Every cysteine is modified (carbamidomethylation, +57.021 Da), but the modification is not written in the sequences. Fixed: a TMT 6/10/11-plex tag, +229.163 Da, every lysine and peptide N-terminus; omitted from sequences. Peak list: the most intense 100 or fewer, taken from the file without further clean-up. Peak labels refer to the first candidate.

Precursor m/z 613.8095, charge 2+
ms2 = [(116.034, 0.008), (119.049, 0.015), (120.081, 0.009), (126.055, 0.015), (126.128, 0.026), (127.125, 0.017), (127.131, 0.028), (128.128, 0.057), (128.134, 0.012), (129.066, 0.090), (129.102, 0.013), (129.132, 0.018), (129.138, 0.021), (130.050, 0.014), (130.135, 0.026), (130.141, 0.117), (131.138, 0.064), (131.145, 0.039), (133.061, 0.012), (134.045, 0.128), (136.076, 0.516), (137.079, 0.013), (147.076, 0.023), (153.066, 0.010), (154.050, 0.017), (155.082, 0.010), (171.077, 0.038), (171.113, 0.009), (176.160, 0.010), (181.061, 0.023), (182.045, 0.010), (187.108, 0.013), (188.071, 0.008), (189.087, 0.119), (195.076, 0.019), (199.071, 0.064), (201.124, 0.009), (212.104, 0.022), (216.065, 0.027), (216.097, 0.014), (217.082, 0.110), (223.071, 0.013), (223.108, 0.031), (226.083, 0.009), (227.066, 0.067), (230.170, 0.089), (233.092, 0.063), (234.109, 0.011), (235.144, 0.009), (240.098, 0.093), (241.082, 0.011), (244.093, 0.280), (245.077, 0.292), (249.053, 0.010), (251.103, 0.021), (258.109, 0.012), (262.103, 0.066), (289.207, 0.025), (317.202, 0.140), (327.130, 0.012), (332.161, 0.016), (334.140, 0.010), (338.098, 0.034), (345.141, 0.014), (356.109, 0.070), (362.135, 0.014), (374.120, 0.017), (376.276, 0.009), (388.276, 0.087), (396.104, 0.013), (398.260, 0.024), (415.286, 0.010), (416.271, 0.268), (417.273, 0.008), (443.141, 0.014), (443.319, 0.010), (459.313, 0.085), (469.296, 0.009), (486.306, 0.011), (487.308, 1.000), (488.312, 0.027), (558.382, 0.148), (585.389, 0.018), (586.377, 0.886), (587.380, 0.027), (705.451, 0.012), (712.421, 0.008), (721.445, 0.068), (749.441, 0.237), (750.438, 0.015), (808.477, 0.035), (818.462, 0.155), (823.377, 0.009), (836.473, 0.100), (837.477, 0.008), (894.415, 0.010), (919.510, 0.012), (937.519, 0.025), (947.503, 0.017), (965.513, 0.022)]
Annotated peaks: 116.034 y1-18; 126.128 tag reporter; 127.125 tag reporter; 127.131 tag reporter; 128.128 tag reporter; 128.134 tag reporter; 129.132 tag reporter; 129.138 tag reporter; 130.135 tag reporter; 130.141 tag reporter; 131.138 tag reporter; 131.145 tag reporter; 134.045 y1; 136.076 imm. Y; 137.079 imm. Y iso1; 171.113 internal VA; 189.087 internal SE-28; 199.071 internal SE-18; 217.082 internal SE; 223.108 internal YS-28; 230.170 tag ion; 233.092 internal YS-18; 240.098 internal EQ-18; 244.093 y2-18; 245.077 y2-17; 251.103 internal YS; 258.109 internal EQ; 262.103 y2; 289.207 a1; 317.202 b1; 327.130 internal SEQ-18; 345.141 internal SEQ; 374.120 y3-17; 388.276 a2; 398.260 b2-18; 416.271 b2; 417.273 b2 iso1; 459.313 a3; 469.296 b3-18; 487.308 b3; 488.312 b3 iso1; 558.382 a4; 586.377 b4; 587.380 b4 iso1; 721.445 a5; 749.441 b5; 750.438 b5 iso1; 808.477 a6; 818.462 b6-18; 836.473 b6; 837.477 b6 iso1; 937.519 a7; 947.503 b7-18; 965.513 b7
Rank 1: SVAVYSEQD
Estimated confidence: 99%
PTMs: only the fixed ones; Chemical formula: C50[13C]4H84N11[15N]O20; Intensity explained: 87%; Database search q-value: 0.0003; Specificity: one end was not made by the enzyme

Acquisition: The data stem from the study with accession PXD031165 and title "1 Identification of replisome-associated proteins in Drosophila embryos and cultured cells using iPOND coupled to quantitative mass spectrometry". This one is from Drosophila melanogaster. Enzymatic digestion was performed using trypsin. Fragmentation | HCD.